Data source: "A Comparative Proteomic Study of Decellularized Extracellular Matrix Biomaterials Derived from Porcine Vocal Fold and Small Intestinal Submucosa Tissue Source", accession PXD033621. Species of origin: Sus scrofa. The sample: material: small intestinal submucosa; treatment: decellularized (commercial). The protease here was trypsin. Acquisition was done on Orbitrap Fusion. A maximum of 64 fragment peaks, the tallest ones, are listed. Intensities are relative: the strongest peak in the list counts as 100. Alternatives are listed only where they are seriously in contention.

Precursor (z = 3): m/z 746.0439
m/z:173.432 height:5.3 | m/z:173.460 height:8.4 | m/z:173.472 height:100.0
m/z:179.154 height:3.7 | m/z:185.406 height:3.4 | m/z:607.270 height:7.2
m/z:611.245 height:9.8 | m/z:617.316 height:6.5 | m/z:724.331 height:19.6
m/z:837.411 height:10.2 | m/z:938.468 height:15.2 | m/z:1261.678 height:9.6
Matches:
  DYTNLPEAAPLLTILDM[+31.9898]SAR	0.35
Assignments: 611.245 -> y5; 724.331 -> y6; 837.411 -> y7; 938.468 -> y8; 1261.678 -> y11; 607.270 -> b5